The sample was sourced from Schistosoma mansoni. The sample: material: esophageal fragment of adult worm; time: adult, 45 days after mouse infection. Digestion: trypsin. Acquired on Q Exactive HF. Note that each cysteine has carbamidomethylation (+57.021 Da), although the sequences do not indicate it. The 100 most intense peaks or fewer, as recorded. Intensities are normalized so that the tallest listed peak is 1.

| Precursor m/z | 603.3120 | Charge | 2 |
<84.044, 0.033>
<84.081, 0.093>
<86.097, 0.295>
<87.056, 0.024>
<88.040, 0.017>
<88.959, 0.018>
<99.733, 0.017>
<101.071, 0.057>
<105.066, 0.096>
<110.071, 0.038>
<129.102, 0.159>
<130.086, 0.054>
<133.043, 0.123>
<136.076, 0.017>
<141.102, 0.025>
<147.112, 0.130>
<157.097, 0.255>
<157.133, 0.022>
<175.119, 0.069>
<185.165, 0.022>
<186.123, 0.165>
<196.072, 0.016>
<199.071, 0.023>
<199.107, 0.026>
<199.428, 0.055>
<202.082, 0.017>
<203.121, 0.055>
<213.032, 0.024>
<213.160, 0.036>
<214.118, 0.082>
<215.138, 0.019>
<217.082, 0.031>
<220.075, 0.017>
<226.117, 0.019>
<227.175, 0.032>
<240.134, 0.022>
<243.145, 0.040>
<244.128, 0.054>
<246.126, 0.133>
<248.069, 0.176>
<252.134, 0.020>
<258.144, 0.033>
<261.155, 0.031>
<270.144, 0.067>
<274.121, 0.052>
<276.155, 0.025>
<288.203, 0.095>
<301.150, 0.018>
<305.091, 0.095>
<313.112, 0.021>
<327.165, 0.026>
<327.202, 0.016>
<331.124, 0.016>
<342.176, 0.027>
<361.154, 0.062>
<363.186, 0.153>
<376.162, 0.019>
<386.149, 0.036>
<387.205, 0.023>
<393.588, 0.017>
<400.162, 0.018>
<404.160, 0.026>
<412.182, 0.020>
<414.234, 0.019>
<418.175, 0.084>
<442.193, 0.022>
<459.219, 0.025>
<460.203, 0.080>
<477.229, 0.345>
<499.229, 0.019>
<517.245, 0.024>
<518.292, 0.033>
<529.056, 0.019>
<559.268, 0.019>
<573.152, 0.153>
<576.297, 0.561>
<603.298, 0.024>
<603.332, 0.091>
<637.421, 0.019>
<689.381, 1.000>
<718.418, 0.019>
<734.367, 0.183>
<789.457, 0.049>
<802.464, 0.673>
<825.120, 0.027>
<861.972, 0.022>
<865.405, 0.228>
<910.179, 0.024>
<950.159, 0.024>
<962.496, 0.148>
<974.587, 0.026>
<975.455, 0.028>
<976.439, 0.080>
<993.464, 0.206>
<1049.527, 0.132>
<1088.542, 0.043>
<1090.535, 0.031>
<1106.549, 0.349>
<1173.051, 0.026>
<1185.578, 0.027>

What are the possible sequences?
VGSCIIVNSEK
ID confidence: confident, 99%
Runners-up: -

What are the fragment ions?
| m/z | ion |
|---|---|
| 84.044 | immonium E-H2O |
| 84.081 | immonium K-NH3 |
| 86.097 | immonium L/I |
| 87.056 | immonium N |
| 129.102 | a2 |
| 130.086 | y1-NH3 |
| 133.043 | immonium C(cam) |
| 147.112 | y1 |
| 157.097 | b2 |
| 185.165 | internal IV-CO |
| 199.071 | internal SE-H2O |
| 202.082 | internal NS |
| 213.160 | internal IV |
| 217.082 | internal SE |
| 220.075 | internal SC-CO |
| 226.117 | b3-H2O |
| 227.175 | internal II |
| 244.128 | b3 |
| 246.126 | internal CI-CO |
| 248.069 | internal SC |
| 258.144 | y2-H2O |
| 274.121 | internal CI |
| 276.155 | y2 |
| 301.150 | internal VNS |
| 305.091 | internal GSC |
| 313.112 | internal NSE-H2O |
| 327.202 | internal IVN |
| 331.124 | internal NSE |
| 361.154 | internal SCI |
| 363.186 | y3 |
| 376.162 | a4 |
| 386.149 | b4-H2O |
| 387.205 | internal CII |
| 404.160 | b4 |
| 414.234 | internal IVNS |
| 418.175 | internal GSCI |
| 459.219 | y4-H2O |
| 460.203 | y4-NH3 |
| 477.229 | y4 |
| 499.229 | b5-H2O |
| 517.245 | b5 |
| 559.268 | y5-NH3 |
| 576.297 | y5 |
| 689.381 | y6 |
| 802.464 | y7 |
| 962.496 | y8 |
| 1049.527 | y9 |
| 1088.542 | y10-H2O |
| 1106.549 | y10 |
Looks chimeric with: NVQMSETEIR/2 at m/z 603.79, with y1 175.119, b2 214.118, y2 288.203, b3 342.176, y4 518.292, y6 734.367, y7 865.405, y8 993.464